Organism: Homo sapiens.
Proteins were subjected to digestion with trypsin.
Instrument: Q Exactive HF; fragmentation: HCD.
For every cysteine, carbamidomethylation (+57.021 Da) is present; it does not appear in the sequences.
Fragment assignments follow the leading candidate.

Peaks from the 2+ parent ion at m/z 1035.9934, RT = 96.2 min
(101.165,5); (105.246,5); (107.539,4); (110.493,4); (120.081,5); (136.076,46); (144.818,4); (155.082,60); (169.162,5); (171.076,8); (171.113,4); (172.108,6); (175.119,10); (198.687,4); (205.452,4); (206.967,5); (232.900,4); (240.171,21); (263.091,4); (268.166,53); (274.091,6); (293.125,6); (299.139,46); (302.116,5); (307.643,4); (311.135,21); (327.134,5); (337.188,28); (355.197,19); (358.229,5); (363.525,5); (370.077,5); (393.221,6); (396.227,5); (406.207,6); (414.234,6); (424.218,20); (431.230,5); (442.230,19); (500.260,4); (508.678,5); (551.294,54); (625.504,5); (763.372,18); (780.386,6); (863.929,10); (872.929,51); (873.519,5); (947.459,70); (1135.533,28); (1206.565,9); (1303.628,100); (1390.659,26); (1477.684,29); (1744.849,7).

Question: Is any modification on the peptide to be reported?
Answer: Modifications to report: none.

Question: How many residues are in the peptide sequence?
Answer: It has 20 residues.

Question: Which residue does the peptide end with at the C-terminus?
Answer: Arginine, R.

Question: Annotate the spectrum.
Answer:
ion	m/z
y1	175.12
y3	393.22
y5	551.29
y7	763.37
y9	947.46
y11	1135.53
y12	1206.57
y13	1303.63
y14	1390.66
y15	1477.68
y18	1744.85
y18²⁺	872.93
b2	327.13
y18-H2O²⁺	863.93
a2	299.14
PG internal	155.08
GL internal	171.11
PGL internal	268.17
PGLS internal	355.20
YPGL internal	431.23
PGLSS internal	442.23
immonium F	120.08
immonium Y	136.08

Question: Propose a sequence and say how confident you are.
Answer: YYPGLSSPATSPSPDSAAFR
Probability correct: 99%

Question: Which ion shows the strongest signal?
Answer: m/z 1303.628 is assigned as y13, that is, the last 13 residues (PATSPSPDSAAFR), charge 1+.

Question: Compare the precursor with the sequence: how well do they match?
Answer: The m/z should be 1035.9920 in theory, so the error is +1.4 ppm.

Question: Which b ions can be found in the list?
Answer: b2.

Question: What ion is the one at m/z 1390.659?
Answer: m/z 1390.659 is y14: the last 14 residues (SPATSPSPDSAAFR), charge 1+.